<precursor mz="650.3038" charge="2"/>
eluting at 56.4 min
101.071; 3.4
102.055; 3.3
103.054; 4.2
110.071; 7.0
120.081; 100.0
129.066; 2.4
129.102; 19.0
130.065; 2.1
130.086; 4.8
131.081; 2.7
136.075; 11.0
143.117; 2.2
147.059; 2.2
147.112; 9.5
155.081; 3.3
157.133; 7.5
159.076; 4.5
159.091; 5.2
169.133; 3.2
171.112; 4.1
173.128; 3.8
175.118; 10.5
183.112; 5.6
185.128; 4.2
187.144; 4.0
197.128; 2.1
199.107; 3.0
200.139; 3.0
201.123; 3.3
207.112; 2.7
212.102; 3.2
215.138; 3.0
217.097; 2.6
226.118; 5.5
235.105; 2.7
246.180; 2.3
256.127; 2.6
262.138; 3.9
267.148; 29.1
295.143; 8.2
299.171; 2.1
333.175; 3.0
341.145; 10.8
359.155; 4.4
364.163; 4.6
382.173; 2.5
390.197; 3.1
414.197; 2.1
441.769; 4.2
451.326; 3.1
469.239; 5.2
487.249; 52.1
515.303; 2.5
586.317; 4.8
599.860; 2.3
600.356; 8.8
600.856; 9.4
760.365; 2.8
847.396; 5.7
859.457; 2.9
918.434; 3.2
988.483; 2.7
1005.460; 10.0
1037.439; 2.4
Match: FFSASC(pam)VPGADK
Posterior probability: 0.90
Modifications: propionamide on C6; Chemical formula: C58H86N14O18S; Calculated mass: 1298.5965 Da; Precursor mass error: -2.7 ppm; Bonds covered: 10 of 11; Observed mass: 1298.593 Da
Fragment ions:
m/z 101.071: internal GA-CO
m/z 120.081: imm(F)
m/z 129.066: internal GA
m/z 129.102: y(1)-H2O
m/z 130.086: y(1)-NH3
m/z 131.081: internal SA-CO
m/z 147.112: y(1)
m/z 155.081: internal PG
m/z 159.076: internal SA
m/z 169.133: internal VP-CO
m/z 197.128: internal VP
m/z 207.112: internal FS-CO
m/z 217.097: internal FS-H2O
m/z 226.118: internal PGA
m/z 235.105: internal FS
m/z 262.138: y(2)
m/z 267.148: a(2)
m/z 295.143: b(2)
m/z 333.175: y(3)
m/z 341.145: internal PGAD
m/z 364.163: b(3)-H2O
m/z 382.173: b(3)
m/z 390.197: y(4)
m/z 469.239: y(5)-H2O
m/z 487.249: y(5)
m/z 586.317: y(6)
m/z 760.365: y(7)
m/z 847.396: y(8)
m/z 918.434: y(9)
m/z 1005.460: y(10)

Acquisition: Species listed for the study: Mycobacterium tuberculosis and Homo sapiens. Proteomic survey of sputum and blood plasma from people with active tuberculosis, latent tuberculosis and healthy individuals, aiming to find biomarkers that distinguish infection outcomes. Sample details: extract: FASP tryptic digest. Enzymatic digestion was performed using trypsin. How were the spectra acquired? On Q Exactive, using HCD.